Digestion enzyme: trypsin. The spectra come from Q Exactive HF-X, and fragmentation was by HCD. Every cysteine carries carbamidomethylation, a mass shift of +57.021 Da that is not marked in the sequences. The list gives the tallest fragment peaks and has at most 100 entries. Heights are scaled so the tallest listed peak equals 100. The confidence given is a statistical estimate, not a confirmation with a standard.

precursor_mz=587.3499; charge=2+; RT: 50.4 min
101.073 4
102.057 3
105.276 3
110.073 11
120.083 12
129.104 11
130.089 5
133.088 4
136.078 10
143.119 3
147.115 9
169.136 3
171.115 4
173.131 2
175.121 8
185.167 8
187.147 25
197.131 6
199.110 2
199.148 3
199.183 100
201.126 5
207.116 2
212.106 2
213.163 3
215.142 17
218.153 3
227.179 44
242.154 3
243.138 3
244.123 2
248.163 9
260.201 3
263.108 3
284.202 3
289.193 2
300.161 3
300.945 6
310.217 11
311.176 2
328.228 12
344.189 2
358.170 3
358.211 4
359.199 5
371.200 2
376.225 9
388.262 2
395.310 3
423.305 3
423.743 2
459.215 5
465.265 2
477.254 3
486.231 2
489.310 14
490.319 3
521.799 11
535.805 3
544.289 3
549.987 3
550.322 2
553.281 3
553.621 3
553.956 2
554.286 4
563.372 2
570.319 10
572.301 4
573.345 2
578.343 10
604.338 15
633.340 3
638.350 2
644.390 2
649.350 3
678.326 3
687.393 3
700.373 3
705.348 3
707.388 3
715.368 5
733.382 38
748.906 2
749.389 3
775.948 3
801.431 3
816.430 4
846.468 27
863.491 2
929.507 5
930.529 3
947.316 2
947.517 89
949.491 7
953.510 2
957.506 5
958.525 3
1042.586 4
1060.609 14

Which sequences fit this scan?
1. ILTLEDLQTK (very high)

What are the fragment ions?
y1 at 147.12; y2 at 248.16; y3 at 376.23; y4 at 489.31; y5 at 604.34; y6 at 733.38; y7 at 846.47; y8 at 947.52; y9 at 1060.61; b2 at 227.18; b3 at 328.23; y1-H2O at 129.10; y1-NH3 at 130.09; y3-H2O at 358.21; y3-NH3 at 359.20; y6-H2O at 715.37; y8-H2O at 929.51; y9-H2O at 1042.59; y9-H2O(2+) at 521.80; b3-H2O at 310.22; b4-H2O at 423.31; a2 at 199.18; prec-H2O(2+) at 578.34; int. LT-CO at 187.15; int. LT-H2O at 197.13; int. LT at 215.14; int. LQ at 242.15; int. LE at 243.14; int. TLE at 344.19; int. TLED at 459.22; Q immonium at 101.07; E immonium at 102.06

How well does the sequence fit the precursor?
The error is +17.0 ppm relative to the theoretical m/z of 587.3399.

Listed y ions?
y1, y2, y3, y4, y5, y6, y7, y8 and y9.

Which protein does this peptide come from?
NAD-dependent epimerase/dehydratase domain-containing protein (CKN69_05875, A0A7Z8CZR3, Carnobacterium divergens), residues 214 to 223.

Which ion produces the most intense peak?
The ion a2 gives the peak at m/z 199.183; it corresponds to the first 2 residues (IL), charge 1+, minus CO.